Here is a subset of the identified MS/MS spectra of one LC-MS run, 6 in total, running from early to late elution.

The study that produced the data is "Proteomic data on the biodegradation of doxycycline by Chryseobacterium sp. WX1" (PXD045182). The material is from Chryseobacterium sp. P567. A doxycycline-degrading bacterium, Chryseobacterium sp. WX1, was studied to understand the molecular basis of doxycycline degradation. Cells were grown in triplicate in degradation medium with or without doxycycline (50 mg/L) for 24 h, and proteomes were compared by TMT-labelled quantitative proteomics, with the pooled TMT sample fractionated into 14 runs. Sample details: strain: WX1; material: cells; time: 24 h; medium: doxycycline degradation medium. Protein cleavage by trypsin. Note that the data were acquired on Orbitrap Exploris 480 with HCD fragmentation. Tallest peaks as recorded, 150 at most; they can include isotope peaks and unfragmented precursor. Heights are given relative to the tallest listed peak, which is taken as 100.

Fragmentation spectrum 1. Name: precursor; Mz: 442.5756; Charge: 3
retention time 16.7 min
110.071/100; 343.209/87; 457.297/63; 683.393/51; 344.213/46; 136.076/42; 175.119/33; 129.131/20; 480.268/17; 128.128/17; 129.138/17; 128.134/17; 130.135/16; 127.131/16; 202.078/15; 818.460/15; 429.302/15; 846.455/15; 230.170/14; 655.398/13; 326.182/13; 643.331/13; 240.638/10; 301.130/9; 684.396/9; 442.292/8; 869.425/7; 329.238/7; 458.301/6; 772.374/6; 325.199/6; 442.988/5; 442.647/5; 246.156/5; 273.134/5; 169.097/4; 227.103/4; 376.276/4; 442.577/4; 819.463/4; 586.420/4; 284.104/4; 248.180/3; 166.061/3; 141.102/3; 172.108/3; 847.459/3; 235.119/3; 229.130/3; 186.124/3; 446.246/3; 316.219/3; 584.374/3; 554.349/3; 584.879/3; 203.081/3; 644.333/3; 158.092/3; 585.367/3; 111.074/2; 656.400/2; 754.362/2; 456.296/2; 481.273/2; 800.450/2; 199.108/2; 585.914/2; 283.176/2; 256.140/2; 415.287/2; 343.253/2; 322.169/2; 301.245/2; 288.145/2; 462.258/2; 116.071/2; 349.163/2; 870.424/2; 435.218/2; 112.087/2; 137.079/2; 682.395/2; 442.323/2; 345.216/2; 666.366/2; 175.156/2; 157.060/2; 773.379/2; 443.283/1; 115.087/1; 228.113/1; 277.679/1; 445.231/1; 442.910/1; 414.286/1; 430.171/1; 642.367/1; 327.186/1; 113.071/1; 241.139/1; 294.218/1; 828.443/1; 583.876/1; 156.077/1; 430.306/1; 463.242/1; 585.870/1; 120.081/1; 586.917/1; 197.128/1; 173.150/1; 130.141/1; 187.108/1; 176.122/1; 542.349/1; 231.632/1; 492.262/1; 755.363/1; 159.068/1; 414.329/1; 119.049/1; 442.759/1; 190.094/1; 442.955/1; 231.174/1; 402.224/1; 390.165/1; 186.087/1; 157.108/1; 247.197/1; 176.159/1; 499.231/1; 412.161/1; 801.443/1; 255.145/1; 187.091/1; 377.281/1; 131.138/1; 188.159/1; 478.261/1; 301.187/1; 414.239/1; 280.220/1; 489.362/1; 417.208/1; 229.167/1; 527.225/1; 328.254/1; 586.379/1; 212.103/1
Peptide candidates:
  [+229.1629]-NLPEYHPAR (0.99)
Mods: a TMT 6/10/11-plex tag on the N-terminus; Mass error: -3.1 ppm; Matched intensity: 84%; Bonds covered: 7 of 8
Identified fragments: 175.119 -> y1, 246.156 -> y2, 343.209 -> y3, 172.108 -> y3^2, 480.268 -> y4, 240.638 -> y4^2, 643.331 -> y5, 322.169 -> y5^2, 772.374 -> y6, 869.425 -> y7, 435.218 -> y7^2, 457.297 -> b2, 554.349 -> b3, 683.393 -> b4, 846.455 -> b5, 492.262 -> b6^2, 157.108 -> y1-18, 158.092 -> y1-17, 229.130 -> y2-17, 325.199 -> y3-18, 326.182 -> y3-17, 462.258 -> y4-18, 463.242 -> y4-17, 754.362 -> y6-18, 666.366 -> b4-17, 828.443 -> b5-18, 316.219 -> a1, 429.302 -> a2, 655.398 -> a4, 818.460 -> a5, 442.577 -> p^3, 141.102 -> PA-28 internal, 169.097 -> PA internal, 199.108 -> PE-28 internal, 227.103 -> PE internal, 235.119 -> HP internal, 273.134 -> YH-28 internal, 301.130 -> YH internal, 390.165 -> PEY internal, 412.161 -> EYH-18 internal, 430.171 -> EYH internal, 527.225 -> PEYH internal, 110.071 -> immonium H, 112.087 -> immonium R-17, 136.076 -> immonium Y, 230.170 -> tag ion, 127.131 -> reporter, 128.128 -> reporter, 128.134 -> reporter, 129.131 -> reporter, 129.138 -> reporter, 130.135 -> reporter, 130.141 -> reporter, 131.138 -> reporter, 111.074 -> immonium H 13C, 137.079 -> immonium Y 13C, 176.122 -> y1 13C, 231.174 -> tag ion 13C, 241.139 -> y4^2 13C, 327.186 -> y3-17 13C, 344.213 -> y3 13C, 345.216 -> y3 13C2, 430.306 -> a2 13C, 442.910 -> p^3 13C, 458.301 -> b2 13C, 481.273 -> y4 13C, 644.333 -> y5 13C, 656.400 -> a4 13C, 684.396 -> b4 13C, 755.363 -> y6-18 13C, 773.379 -> y6 13C, 819.463 -> a5 13C, 847.459 -> b5 13C, 870.424 -> y7 13C

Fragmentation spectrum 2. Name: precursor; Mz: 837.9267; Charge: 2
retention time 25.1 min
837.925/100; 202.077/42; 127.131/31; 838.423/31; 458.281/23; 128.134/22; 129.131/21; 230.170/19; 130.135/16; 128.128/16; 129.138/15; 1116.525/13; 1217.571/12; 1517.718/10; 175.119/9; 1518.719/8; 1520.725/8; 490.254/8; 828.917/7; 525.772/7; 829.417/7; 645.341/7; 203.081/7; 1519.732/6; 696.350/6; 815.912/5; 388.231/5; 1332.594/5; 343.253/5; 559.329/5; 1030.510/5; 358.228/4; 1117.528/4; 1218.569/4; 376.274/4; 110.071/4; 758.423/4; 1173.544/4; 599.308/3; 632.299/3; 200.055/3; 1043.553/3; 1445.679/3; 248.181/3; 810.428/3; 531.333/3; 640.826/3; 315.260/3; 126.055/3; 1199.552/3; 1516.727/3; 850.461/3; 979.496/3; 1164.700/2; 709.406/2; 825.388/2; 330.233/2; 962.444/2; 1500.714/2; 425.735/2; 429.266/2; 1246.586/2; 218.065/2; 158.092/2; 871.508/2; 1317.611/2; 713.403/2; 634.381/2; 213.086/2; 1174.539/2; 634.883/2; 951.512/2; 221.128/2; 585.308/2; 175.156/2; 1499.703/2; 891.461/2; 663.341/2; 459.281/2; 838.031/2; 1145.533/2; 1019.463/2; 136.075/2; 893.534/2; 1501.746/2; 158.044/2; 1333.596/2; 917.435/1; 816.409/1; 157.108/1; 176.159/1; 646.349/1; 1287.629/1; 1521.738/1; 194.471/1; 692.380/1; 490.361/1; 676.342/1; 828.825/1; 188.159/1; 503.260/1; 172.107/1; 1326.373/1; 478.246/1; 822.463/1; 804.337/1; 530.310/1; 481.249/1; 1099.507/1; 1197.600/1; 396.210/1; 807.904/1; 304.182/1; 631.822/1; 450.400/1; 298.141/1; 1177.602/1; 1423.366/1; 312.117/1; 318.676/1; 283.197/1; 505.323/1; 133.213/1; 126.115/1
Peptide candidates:
  [+229.1629]-LDTPGHEAFTAMR (0.99)
Mods: a TMT 6/10/11-plex tag on the N-terminus; Mass error: -0.6 ppm; Matched intensity: 66%; Bonds covered: 10 of 12
Identified fragments: 175.119 -> y1, 478.246 -> y4, 696.350 -> y6, 825.388 -> y7, 962.444 -> y8, 1019.463 -> y9, 1116.525 -> y10, 1217.571 -> y11, 1332.594 -> y12, 343.253 -> b1, 458.281 -> b2, 559.329 -> b3, 713.403 -> b5, 850.461 -> b6, 425.735 -> b6^2, 979.496 -> b7, 490.254 -> b7^2, 525.772 -> b8^2, 1197.600 -> b9, 599.308 -> b9^2, 157.108 -> y1-18, 158.092 -> y1-17, 1099.507 -> y10-17, 1199.552 -> y11-18, 481.249 -> b7-18^2, 640.826 -> b10-18^2, 676.342 -> b11-18^2, 315.260 -> a1, 531.333 -> a3, 822.463 -> a6, 951.512 -> a7, 828.917 -> p-18^2, 837.925 -> p^2, 110.071 -> immonium H, 230.170 -> tag ion, 126.115 -> reporter, 127.131 -> reporter, 128.128 -> reporter, 128.134 -> reporter, 129.131 -> reporter, 129.138 -> reporter, 130.135 -> reporter, 459.281 -> b2 13C, 829.417 -> p-18^2 13C, 838.423 -> p^2 13C, 1117.528 -> y10 13C, 1218.569 -> y11 13C, 1333.596 -> y12 13C

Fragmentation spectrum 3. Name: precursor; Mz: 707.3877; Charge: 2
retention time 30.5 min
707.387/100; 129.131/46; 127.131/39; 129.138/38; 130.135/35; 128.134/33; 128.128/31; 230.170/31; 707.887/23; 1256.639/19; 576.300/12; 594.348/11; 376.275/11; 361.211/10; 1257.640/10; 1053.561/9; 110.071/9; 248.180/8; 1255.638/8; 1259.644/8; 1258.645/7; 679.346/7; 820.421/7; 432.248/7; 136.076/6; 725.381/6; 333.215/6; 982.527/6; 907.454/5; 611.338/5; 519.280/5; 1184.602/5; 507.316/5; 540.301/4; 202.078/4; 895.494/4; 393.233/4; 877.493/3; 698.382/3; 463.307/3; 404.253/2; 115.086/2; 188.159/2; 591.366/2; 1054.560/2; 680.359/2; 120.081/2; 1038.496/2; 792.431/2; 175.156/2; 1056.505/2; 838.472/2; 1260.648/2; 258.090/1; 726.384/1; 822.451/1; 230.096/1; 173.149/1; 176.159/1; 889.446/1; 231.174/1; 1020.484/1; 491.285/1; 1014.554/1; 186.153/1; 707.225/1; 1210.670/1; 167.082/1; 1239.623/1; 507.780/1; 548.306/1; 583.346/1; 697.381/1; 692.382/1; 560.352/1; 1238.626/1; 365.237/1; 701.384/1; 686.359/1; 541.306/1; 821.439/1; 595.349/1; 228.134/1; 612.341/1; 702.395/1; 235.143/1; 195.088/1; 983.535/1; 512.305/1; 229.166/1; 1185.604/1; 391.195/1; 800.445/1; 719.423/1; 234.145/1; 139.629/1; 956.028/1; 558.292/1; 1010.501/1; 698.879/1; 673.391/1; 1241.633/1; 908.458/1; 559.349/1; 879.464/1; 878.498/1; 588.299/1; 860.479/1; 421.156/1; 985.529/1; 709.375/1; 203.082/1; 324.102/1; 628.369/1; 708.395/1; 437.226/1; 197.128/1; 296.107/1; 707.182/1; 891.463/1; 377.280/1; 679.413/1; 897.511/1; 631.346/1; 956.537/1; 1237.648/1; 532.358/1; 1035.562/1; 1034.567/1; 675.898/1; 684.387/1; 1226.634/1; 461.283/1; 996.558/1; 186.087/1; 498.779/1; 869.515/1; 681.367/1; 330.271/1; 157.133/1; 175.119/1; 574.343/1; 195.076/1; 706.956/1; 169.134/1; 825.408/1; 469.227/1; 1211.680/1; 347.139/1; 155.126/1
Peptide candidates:
  [+229.1629]-MASGMISMK[+229.1629] (0.99)
Mods: a TMT 6/10/11-plex tag on the N-terminus and a TMT 6/10/11-plex tag on K9; Mass error: +0.9 ppm; Matched intensity: 72%; Bonds covered: 7 of 8
Identified fragments: 376.275 -> y1, 507.316 -> y2, 594.348 -> y3, 838.472 -> y5, 895.494 -> y6, 982.527 -> y7, 1053.561 -> y8, 361.211 -> b1, 432.248 -> b2, 519.280 -> b3, 576.300 -> b4, 820.421 -> b6, 907.454 -> b7, 1038.496 -> b8, 821.439 -> y5-17, 558.292 -> b4-18, 889.446 -> b7-18, 1020.484 -> b8-18, 333.215 -> a1, 404.253 -> a2, 491.285 -> a3, 548.306 -> a4, 792.431 -> a6, 879.464 -> a7, 1010.501 -> a8, 698.382 -> p-18^2, 707.387 -> p^2, 347.139 -> ASGM internal, 230.170 -> tag ion, 127.131 -> reporter, 128.128 -> reporter, 128.134 -> reporter, 129.131 -> reporter, 129.138 -> reporter, 130.135 -> reporter, 231.174 -> tag ion 13C, 377.280 -> y1 13C, 595.349 -> y3 13C, 698.879 -> p-18^2 13C, 707.887 -> p^2 13C, 908.458 -> b7 13C, 983.535 -> y7 13C, 1054.560 -> y8 13C

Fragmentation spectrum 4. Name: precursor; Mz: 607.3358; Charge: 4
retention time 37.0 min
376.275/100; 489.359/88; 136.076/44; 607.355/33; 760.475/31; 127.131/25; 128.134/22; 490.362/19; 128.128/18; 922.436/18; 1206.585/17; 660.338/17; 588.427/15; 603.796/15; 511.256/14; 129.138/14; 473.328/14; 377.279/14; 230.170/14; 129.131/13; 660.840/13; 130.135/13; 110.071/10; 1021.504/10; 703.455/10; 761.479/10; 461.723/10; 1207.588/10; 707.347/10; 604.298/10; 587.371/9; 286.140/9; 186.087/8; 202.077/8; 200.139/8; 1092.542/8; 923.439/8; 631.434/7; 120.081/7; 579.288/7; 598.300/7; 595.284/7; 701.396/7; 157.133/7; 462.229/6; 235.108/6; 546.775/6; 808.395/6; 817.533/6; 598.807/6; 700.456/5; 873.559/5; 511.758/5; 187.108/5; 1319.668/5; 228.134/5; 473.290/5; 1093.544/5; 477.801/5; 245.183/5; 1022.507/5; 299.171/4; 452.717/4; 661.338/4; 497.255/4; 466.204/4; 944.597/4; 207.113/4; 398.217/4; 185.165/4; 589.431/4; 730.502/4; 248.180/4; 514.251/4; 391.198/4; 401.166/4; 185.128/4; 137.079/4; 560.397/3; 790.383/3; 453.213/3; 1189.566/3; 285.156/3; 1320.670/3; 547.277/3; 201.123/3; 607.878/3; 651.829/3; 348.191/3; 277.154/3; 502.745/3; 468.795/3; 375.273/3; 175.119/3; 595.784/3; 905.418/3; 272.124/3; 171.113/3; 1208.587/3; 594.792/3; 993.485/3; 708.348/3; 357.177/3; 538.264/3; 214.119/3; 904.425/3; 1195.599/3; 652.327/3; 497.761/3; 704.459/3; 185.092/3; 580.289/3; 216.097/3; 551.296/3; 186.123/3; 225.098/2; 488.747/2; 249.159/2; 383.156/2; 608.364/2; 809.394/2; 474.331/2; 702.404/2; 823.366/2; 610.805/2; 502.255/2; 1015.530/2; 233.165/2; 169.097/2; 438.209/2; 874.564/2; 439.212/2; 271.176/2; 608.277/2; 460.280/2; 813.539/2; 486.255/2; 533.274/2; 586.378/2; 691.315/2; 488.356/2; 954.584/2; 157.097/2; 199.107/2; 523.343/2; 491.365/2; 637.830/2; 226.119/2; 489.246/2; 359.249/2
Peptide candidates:
  VNDHLQTNVANIYAIGDVIK[+229.1629] (0.99)
Mods: a TMT 6/10/11-plex tag on K20; Mass error: -1.1 ppm; Matched intensity: 78%; Bonds covered: 17 of 19
Identified fragments: 376.275 -> y1, 489.359 -> y2, 245.183 -> y2^2, 588.427 -> y3, 703.455 -> y4, 760.475 -> y5, 873.559 -> y6, 944.597 -> y7, 214.119 -> b2, 466.204 -> b4, 579.288 -> b5, 707.347 -> b6, 808.395 -> b7, 922.436 -> b8, 461.723 -> b8^2, 1021.504 -> b9, 511.256 -> b9^2, 1092.542 -> b10, 546.775 -> b10^2, 1206.585 -> b11, 603.796 -> b11^2, 1319.668 -> b12, 660.338 -> b12^2, 359.249 -> y1-17, 790.383 -> b7-18, 904.425 -> b8-18, 905.418 -> b8-17, 452.717 -> b8-18^2, 453.213 -> b8-17^2, 502.255 -> b9-18^2, 502.745 -> b9-17^2, 538.264 -> b10-17^2, 1189.566 -> b11-17, 594.792 -> b11-18^2, 595.284 -> b11-17^2, 651.829 -> b12-17^2, 186.123 -> a2, 438.209 -> a4, 551.296 -> a5, 157.133 -> AI-28 internal, 171.113 -> VA internal, 185.128 -> AI internal, 186.087 -> AN internal, 200.139 -> NI-28 internal, 207.113 -> YA-28 internal, 216.097 -> TN internal, 228.134 -> NI internal, 235.108 -> YA internal, 249.159 -> IY-28 internal, 272.124 -> GDV internal, 277.154 -> IY internal, 285.156 -> NVA internal, 286.140 -> IGD internal, 299.171 -> ANI internal, 348.191 -> IYA internal, 357.177 -> AIGD internal, 391.198 -> NIY internal, 110.071 -> immonium H, 136.076 -> immonium Y, 230.170 -> tag ion, 127.131 -> reporter, 128.128 -> reporter, 128.134 -> reporter, 129.131 -> reporter, 129.138 -> reporter, 130.135 -> reporter, 137.079 -> immonium Y 13C, 377.279 -> y1 13C, 490.362 -> y2 13C, 491.365 -> y2 13C2, 511.758 -> b9^2 13C, 547.277 -> b10^2 13C, 580.289 -> b5 13C, 589.431 -> y3 13C, 595.784 -> b11-17^2 13C, 604.298 -> b11^2 13C, 652.327 -> b12-17^2 13C, 660.840 -> b12^2 13C, 661.338 -> b12^2 13C2, 704.459 -> y4 13C, 708.348 -> b6 13C, 761.479 -> y5 13C, 809.394 -> b7 13C, 874.564 -> y6 13C, 923.439 -> b8 13C, 1022.507 -> b9 13C, 1093.544 -> b10 13C, 1207.588 -> b11 13C, 1208.587 -> b11 13C2, 1320.670 -> b12 13C

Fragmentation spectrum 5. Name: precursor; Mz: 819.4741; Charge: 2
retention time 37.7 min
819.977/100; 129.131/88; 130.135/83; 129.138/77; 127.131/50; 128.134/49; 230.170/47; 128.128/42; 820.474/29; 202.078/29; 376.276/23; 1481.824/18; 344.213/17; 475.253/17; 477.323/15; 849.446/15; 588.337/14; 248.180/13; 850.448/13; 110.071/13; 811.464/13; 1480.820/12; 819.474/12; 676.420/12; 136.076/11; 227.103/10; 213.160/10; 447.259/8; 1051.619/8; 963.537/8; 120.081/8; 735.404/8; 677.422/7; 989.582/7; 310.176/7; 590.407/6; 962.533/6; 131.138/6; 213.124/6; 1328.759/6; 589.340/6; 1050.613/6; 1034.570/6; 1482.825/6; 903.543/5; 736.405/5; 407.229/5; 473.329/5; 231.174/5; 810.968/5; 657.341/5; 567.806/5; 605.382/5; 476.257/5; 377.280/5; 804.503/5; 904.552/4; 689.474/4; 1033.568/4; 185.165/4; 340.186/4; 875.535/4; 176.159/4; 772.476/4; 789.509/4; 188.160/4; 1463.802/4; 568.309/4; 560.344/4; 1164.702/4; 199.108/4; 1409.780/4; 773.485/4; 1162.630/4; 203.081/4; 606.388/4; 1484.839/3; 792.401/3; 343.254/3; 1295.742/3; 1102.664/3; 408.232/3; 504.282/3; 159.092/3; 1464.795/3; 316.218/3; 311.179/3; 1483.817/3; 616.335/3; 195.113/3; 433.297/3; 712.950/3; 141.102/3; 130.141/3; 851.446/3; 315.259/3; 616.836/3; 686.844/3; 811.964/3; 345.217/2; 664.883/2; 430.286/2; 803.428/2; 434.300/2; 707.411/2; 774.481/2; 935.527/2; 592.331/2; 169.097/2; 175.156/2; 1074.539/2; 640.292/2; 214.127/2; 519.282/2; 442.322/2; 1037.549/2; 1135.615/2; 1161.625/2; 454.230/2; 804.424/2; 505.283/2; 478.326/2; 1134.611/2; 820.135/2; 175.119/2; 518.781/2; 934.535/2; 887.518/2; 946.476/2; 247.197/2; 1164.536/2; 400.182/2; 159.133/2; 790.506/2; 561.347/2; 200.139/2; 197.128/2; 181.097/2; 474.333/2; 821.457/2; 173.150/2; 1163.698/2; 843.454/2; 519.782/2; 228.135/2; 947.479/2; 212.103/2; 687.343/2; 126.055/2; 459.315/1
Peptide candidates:
  [+229.1629]-NMLFNIAQTK[+229.1629] (0.99)
Mods: a TMT 6/10/11-plex tag on the N-terminus and a TMT 6/10/11-plex tag on K10; Mass error: -2.4 ppm; Matched intensity: 58%; Bonds covered: 9 of 9
Identified fragments: 376.276 -> y1, 477.323 -> y2, 605.382 -> y3, 676.420 -> y4, 789.509 -> y5, 903.543 -> y6, 1050.613 -> y7, 1163.698 -> y8, 344.213 -> b1, 475.253 -> b2, 588.337 -> b3, 735.404 -> b4, 849.446 -> b5, 962.533 -> b6, 1033.568 -> b7, 1161.625 -> b8, 459.315 -> y2-18, 772.476 -> y5-17, 316.218 -> a1, 447.259 -> a2, 560.344 -> a3, 707.411 -> a4, 821.457 -> a5, 934.535 -> a6, 810.968 -> p-17^2, 819.474 -> p^2, 120.081 -> immonium F, 230.170 -> tag ion, 127.131 -> reporter, 128.128 -> reporter, 128.134 -> reporter, 129.131 -> reporter, 129.138 -> reporter, 130.135 -> reporter, 130.141 -> reporter, 131.138 -> reporter, 231.174 -> tag ion 13C, 345.217 -> b1 13C, 377.280 -> y1 13C, 476.257 -> b2 13C, 478.326 -> y2 13C, 561.347 -> a3 13C, 589.340 -> b3 13C, 606.388 -> y3 13C, 677.422 -> y4 13C, 736.405 -> b4 13C, 773.485 -> y5-17 13C, 790.506 -> y5 13C, 850.448 -> b5 13C, 851.446 -> b5 13C2, 904.552 -> y6 13C, 963.537 -> b6 13C

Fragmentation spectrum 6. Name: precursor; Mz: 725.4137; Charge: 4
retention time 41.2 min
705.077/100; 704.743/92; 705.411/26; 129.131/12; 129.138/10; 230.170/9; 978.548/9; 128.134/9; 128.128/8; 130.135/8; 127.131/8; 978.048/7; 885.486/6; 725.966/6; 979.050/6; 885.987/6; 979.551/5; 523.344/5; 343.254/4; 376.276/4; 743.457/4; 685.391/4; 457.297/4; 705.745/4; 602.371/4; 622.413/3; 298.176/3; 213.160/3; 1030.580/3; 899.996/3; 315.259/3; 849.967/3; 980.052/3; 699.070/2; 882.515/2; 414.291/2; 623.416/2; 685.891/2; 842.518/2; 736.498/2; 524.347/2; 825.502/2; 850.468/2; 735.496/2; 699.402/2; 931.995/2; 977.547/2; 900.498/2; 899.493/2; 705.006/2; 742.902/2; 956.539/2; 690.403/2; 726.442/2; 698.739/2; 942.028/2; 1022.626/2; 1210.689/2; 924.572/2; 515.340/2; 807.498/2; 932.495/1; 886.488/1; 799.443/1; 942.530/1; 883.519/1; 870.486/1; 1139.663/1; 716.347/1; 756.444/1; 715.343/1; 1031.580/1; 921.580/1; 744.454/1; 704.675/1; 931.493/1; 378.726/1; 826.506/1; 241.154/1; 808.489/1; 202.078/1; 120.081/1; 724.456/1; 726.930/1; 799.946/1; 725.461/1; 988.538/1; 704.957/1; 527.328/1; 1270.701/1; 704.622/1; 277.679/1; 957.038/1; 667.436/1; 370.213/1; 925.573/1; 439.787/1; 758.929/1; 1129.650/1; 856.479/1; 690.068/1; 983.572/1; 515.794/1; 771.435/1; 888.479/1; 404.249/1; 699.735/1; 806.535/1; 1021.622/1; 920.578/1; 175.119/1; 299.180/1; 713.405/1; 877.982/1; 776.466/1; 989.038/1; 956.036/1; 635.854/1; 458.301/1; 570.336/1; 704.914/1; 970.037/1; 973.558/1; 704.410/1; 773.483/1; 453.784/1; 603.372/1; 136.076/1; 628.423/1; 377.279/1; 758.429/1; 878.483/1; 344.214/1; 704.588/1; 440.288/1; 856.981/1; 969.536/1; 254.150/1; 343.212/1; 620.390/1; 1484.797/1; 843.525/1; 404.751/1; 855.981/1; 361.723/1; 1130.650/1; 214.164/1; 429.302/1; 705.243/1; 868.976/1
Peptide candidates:
  [+229.1629]-NIPLGTVISC[+57.0215]VEM[+15.9949]K[+229.1629]PGQGAILAR (0.85)
Mods: a TMT 6/10/11-plex tag on the N-terminus, carbamidomethylation on C10, oxidation on M13 and a TMT 6/10/11-plex tag on K14; Mass error: +0.7 ppm; Matched intensity: 21%; Bonds covered: 11 of 22
Identified fragments: 175.119 -> y1, 882.515 -> y9, 620.390 -> y10^2, 758.429 -> y12^2, 931.493 -> y15^2, 344.214 -> b1, 457.297 -> b2, 667.436 -> b4, 825.502 -> b6, 924.572 -> b7, 1270.701 -> b20^2, 685.391 -> y11-17^2, 799.443 -> y13-17^2, 899.493 -> y15-64^2, 807.498 -> b6-18, 429.302 -> a2, 230.170 -> tag ion, 127.131 -> reporter, 128.128 -> reporter, 128.134 -> reporter, 129.131 -> reporter, 129.138 -> reporter, 130.135 -> reporter, 458.301 -> b2 13C, 685.891 -> y11-17^2 13C, 758.929 -> y12^2 13C, 799.946 -> y13-17^2 13C, 826.506 -> b6 13C, 883.519 -> y9 13C, 899.996 -> y15-64^2 13C, 900.498 -> y15-64^2 13C2, 925.573 -> b7 13C, 931.995 -> y15^2 13C, 932.495 -> y15^2 13C2